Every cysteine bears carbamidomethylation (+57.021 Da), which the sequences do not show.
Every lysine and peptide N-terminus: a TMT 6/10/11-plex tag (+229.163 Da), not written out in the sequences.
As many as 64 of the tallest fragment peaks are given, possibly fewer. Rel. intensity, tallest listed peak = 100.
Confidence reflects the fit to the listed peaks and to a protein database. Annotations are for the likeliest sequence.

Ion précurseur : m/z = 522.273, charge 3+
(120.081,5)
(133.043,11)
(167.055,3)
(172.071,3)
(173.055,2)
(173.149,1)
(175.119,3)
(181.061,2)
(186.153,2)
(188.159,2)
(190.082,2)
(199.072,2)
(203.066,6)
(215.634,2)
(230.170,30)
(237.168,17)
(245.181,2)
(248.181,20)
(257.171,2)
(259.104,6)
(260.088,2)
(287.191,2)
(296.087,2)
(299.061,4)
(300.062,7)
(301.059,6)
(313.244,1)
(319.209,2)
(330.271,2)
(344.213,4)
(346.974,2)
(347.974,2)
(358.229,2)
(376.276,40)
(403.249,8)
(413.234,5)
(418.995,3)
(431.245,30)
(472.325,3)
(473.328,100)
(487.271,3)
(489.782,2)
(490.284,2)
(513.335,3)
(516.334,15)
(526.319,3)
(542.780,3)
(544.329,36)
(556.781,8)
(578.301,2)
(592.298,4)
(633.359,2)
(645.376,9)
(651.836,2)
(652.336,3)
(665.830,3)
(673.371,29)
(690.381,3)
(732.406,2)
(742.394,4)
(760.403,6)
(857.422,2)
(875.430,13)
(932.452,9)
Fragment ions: 376.276 y1 +K; 473.328 y2 +P; 237.168 y2^2+; 633.359 y3 +C; 690.381 y4 +G; 287.191 b1 +G; 344.213 b2 +G; 431.245 b3 +S; 544.329 b4 +L; 673.371 b5 +E; 760.403 b6 +S; 875.430 b7 +D; 932.452 b8 +G; 413.234 b3-H2O; 526.319 b4-H2O; 742.394 b6-H2O; 857.422 b7-H2O; 403.249 a3; 516.334 a4; 645.376 a5; 732.406 a6; 173.055 int. DG; 203.066 int. SD; 260.088 int. SDG; 133.043 imm. C(cam); 230.170 cleaved tag
Best match: GGSLESDGCPK, 0.99
Molecular formula: C59[13C]8H111N15[15N]2O23S
Calculated mass: 1563.7969 Da
Intensity explained: 75%
Protein: Methyl-CpG-binding protein 2 (MECP2, P51608)
Location: 421-431

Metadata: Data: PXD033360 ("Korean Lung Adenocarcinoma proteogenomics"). Organism(s): Homo sapiens. The sample: material: lung tissue; clinical group: never-smoker lung adenocarcinoma without EGFR or ALK alteration; extract: tryptic peptides, high-pH reversed-phase fraction, global proteome; fraction: 2. Protease used: trypsin. Spectra from Q Exactive, fragmentation method HCD.